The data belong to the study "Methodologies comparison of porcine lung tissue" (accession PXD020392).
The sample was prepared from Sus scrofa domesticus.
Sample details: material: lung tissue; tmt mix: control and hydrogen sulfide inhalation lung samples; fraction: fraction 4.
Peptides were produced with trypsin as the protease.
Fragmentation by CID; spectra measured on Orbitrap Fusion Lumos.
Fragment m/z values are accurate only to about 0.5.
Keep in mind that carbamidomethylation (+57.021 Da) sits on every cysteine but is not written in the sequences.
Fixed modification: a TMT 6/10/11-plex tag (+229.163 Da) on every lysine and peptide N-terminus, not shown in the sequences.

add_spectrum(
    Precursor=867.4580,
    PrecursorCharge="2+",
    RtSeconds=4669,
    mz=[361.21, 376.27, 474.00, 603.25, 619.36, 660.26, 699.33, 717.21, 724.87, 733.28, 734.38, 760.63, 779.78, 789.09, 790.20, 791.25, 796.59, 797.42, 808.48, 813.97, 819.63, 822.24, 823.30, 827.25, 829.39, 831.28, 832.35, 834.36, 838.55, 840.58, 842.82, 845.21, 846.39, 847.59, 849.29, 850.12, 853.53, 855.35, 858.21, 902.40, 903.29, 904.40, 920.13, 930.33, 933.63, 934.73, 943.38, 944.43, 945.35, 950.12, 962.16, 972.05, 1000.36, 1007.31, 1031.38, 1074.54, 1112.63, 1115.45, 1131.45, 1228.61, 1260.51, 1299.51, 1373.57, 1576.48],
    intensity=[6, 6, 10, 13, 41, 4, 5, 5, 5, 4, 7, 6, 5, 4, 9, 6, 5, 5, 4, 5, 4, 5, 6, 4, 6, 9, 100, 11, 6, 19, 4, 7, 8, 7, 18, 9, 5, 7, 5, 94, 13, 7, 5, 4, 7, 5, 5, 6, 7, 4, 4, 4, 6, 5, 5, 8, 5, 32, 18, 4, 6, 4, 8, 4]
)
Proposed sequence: MLEGGDPADLAFLR
Confidence: 0.99
PTMs: only the fixed ones; Chemical formula: C74[13C]4H125N18[15N]O23S; Precursor mass error: -0.4 ppm; Share of listed intensity explained: 54%; Peptide ends: one end was not made by the enzyme; Residues the ladder does not order: G5-D6, P7-A8, F12-R14
Peak labels: 361.21 b1+, 603.25 b3+, 619.36 y5+, 660.26 b4+, 699.33 b5-H2O+, 734.38 y6+, 832.35 b6+, 902.40 y8+, 903.29 y8+ M+1, 1074.54 y10+, 1115.45 b9+, 1131.45 y11+, 1228.61 b10+, 1260.51 y12+, 1299.51 b11+, 1373.57 y13+